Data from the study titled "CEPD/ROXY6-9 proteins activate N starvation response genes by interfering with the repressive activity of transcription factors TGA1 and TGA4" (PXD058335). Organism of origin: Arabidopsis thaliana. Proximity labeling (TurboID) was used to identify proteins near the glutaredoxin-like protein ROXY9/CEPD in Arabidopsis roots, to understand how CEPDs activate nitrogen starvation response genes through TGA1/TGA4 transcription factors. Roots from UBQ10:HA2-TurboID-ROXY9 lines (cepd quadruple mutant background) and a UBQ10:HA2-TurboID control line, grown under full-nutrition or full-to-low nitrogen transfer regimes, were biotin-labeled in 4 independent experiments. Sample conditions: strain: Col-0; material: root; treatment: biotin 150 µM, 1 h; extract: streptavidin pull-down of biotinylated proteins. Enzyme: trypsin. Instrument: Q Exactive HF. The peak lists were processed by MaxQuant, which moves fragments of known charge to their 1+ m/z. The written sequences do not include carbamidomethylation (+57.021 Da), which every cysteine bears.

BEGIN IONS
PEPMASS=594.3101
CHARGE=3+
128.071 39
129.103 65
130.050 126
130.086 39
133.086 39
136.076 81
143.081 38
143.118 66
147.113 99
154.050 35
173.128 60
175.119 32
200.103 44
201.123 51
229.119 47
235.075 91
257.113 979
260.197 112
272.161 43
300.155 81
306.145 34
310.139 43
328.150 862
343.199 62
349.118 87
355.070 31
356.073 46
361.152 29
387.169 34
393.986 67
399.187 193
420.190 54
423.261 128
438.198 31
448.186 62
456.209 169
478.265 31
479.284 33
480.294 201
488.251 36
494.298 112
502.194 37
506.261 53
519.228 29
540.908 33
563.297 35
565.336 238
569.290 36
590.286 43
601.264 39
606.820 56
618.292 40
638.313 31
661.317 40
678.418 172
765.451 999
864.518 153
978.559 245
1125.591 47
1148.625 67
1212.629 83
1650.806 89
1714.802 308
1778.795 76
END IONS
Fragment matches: y1 +K = 147.113, y2 +L = 260.197, y3 +Y = 423.261, y4 +A = 494.298, y5 +A = 565.336, y6 +L = 678.418, y7 +S = 765.451, y8 +V = 864.518, y9 +N = 978.559, y10 +M[Oxidation] = 1125.591, y10^2+ = 563.297, y11 +S = 1212.629, y11^2+ = 606.820, b1 +[Formyl]-V = 128.071, b2 +E = 257.113, b3 +A = 328.150, b4 +A = 399.187, b5 +G = 456.209, b6 +L = 569.290, y1-18 = 129.103, y1-17 = 130.086, y11-64 = 1148.625, b3-18 = 310.139, b5-18 = 438.198, b7-18 = 638.313, a2 = 229.119, a3 = 300.155, int AA = 143.081, int LS-28 = 173.128, int AAG = 200.103, int LS = 201.123, int SM[Oxidation] = 235.075, int SLA = 272.161, int AAY = 306.145, int SLAA = 343.199, int SM[Oxidation]N = 349.118, int M[Oxidation]NV = 361.152, int SM[Oxidation]NV = 448.186, immonium Y = 136.076
Interpretation: [Formyl]-VEAAGLSM[Oxidation]NVSLAAYLK (0.80)